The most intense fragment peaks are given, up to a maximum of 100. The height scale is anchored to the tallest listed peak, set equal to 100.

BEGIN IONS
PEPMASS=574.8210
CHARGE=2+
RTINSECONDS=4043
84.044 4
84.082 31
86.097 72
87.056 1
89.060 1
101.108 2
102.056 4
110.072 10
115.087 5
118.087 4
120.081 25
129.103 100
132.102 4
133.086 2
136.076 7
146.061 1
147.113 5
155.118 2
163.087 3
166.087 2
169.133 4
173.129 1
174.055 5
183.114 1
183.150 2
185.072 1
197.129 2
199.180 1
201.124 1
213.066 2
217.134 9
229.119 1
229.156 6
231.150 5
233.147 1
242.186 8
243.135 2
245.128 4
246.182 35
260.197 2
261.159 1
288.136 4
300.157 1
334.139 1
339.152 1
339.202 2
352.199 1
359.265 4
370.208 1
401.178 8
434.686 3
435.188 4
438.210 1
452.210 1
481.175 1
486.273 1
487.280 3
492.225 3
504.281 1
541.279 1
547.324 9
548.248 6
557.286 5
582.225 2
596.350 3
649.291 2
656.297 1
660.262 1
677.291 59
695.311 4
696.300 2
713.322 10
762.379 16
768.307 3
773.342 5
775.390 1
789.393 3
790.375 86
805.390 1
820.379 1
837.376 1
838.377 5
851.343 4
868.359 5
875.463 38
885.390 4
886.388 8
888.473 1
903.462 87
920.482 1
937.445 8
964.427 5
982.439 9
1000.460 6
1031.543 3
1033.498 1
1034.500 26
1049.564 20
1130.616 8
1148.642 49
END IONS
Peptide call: REDFEILKV (uncertain); REDFEIIKV (uncertain)
The sequence fits with Ile and with Leu.
Assigned peaks (best match):
mz,ion
84.044,immonium E-H2O
84.082,immonium K-NH3
86.097,immonium L/I
101.108,immonium K
102.056,immonium E
118.087,y1
120.081,immonium F
229.156,y2-NH3
242.186,int LK
243.135,int EI
246.182,y2
339.152,b5++
359.265,y3
401.178,b3
548.248,b4
660.262,b5-NH3
677.291,b5
762.379,a6
773.342,b6-NH3
790.375,b6
875.463,a7
903.462,b7
1031.543,b8
1148.642,parent

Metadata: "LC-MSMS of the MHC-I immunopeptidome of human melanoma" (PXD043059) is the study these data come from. The analysed material came from Homo sapiens. The sample: extract: MHC class I immunoprecipitated peptides. The peptides were analyzed without enzymatic digestion. MS used: orbitrap.